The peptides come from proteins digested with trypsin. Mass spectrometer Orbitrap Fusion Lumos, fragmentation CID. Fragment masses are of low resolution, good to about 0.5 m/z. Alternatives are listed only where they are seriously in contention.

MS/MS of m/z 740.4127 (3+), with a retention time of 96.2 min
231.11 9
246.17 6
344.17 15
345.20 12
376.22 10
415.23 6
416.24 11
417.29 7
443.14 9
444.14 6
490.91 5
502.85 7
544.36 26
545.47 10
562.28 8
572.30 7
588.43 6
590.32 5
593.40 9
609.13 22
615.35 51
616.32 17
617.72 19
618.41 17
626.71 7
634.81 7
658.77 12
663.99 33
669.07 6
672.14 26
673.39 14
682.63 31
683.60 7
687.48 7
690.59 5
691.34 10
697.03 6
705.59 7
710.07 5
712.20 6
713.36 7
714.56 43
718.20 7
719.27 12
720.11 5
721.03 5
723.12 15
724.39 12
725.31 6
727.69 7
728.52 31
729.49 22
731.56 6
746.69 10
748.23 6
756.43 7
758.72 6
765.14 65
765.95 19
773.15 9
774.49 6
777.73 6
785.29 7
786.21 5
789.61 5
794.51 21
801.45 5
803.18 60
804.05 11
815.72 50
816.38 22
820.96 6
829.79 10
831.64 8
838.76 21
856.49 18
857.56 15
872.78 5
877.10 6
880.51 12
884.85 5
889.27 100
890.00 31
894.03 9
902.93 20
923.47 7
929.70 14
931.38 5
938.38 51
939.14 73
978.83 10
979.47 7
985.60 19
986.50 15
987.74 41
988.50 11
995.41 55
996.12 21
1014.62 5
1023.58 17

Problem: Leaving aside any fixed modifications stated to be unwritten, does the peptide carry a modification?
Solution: Yes, modified as follows: a TMT 6/10/11-plex tag on K9.

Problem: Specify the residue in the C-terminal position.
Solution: Arginine, symbol R.

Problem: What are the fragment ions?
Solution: 246.17: y2 +AR, 416.24: y4 +AV, 544.36: y5 +Q, 615.35: y6 +A, 728.52: y7 +L, 856.49: y8 +Q, 985.60: y9 +E, 672.14: y10++ +K[TMT6plex], 765.14: y12++ +GE, 815.72: y13++ +T, 889.27: y14++ +F, 995.41: y16++ +IV, 663.99: y16+++, 231.11: b2 +TE, 344.17: b3 +I, 443.14: b4 +V, 590.32: b5 +F, 691.34: b6 +T, 682.63: b10++, 746.69: b11++ +Q, 803.18: b12++ +L, 838.76: b13++ +A, 902.93: b14++ +Q, 987.74: b16++ +AV, 572.30: b5-H2O, 938.38: b15++ or y15++, 545.47: y5 M+1, 616.32: y6 M+1, 986.50: y9 M+1

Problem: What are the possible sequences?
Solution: TEIVFTGEK[TMT6plex]EQLAQAVAR
Estimated confidence: secure, 99%